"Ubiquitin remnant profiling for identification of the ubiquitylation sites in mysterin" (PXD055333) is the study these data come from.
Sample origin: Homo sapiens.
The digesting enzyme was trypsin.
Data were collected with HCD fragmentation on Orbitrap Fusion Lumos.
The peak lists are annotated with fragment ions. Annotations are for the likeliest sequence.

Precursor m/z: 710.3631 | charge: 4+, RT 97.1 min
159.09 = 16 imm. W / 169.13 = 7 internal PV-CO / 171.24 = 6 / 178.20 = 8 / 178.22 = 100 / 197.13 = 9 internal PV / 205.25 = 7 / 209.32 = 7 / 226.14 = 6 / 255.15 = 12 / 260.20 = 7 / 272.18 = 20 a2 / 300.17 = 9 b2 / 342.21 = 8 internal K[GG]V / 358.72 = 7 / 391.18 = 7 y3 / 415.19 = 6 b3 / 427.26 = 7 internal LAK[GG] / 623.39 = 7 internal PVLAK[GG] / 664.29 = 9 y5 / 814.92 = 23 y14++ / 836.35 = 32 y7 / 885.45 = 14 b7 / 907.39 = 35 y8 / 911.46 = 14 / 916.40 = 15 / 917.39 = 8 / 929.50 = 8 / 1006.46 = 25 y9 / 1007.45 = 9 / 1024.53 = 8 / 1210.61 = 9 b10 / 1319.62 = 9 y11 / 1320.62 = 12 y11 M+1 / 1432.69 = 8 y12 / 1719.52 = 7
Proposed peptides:
#1 WLDLKDNPLDPVLAK[GG]VAGDC[Carbamidomethyl]LDEK	very likely
Formula: C125H200N32O41S | Calculated monoisotopic mass: 2837.4269 Da | Precursor error: -1.3 ppm | Matched intensity: 55% | Bond coverage: 11 of 23 | From protein: Leucine-rich repeat-containing protein 59 (LRRC59, Q96AG4) | Position in protein: 112-135 | Species: Homo sapiens | Order not fixed by the main ion series: W1-L2, L4-N7, P8-D10, P11-V12, A14-K15, G18-D19, C20-L21, D22-K24